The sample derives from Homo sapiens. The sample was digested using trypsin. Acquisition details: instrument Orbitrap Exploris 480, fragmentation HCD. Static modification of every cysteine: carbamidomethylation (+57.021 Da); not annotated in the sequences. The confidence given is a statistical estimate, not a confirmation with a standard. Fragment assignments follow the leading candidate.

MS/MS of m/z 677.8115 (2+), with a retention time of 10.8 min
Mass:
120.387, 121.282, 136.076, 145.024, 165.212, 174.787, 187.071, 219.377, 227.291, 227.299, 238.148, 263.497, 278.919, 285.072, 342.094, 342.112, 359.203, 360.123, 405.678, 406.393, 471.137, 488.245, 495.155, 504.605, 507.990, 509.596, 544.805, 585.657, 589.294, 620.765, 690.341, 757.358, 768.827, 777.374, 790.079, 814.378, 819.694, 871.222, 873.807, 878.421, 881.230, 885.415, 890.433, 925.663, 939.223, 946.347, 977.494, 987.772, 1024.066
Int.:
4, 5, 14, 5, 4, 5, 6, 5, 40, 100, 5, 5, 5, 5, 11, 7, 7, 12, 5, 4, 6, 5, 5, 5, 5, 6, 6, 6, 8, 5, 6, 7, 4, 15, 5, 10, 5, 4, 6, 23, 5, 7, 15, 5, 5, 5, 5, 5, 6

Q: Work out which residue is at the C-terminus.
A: R, that is, arginine.

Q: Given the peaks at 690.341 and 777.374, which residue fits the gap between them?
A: That is a gap of 87.033, so it matches serine (S) (residue mass 87.032).

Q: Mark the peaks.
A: 359.203 (y_3+ +PSR) | 488.245 (y_4+ +E) | 589.294 (y_5+ +T) | 690.341 (y_6+ +T) | 777.374 (y_7+ +S) | 878.421 (y_8+ +T) | 977.494 (y_9+ +V) | 360.123 (b_3-H2O+)

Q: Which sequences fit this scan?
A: ETM[+15.9949]VTSTTEPSR
Estimated confidence: almost certain, 99%